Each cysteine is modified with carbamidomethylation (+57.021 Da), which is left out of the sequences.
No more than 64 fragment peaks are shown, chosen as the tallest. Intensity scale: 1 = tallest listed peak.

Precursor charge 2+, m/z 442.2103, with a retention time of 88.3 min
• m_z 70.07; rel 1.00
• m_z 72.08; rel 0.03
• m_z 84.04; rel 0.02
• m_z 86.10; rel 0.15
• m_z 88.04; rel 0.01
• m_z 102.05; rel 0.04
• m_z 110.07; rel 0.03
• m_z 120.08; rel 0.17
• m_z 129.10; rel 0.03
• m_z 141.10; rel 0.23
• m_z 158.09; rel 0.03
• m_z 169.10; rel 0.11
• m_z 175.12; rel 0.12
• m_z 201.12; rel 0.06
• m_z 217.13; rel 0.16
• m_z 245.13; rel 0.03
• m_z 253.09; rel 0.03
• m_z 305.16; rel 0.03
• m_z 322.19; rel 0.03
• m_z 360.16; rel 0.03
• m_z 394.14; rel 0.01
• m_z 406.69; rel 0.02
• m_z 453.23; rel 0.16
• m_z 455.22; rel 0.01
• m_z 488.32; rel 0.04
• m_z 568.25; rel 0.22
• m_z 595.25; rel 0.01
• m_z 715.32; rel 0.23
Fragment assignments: y1 175.12 | y2 322.19 | y3 453.23 | y4 568.25 | y5 715.32 | y6^2+ 406.69 | b2 169.10 | y1-NH3 158.09 | y2-NH3 305.16 | a2 141.10 | internal-PF-CO 217.13 | internal-PF 245.13 | internal-PFD 360.16 | internal-FDM 394.14 | immonium P 70.07 | immonium D 88.04 | immonium F 120.08
Interpretation: APFDMFR [very strong, 99%]
Formula: C41H58N10O10S | Bond coverage: 6 of 6 | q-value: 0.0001 | Measured neutral mass: 882.406 Da | Order not shown by the fragments: none

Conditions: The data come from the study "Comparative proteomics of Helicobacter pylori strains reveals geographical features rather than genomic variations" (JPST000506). The sample: organism: Helicobacter pylori. The digesting enzyme was trypsin.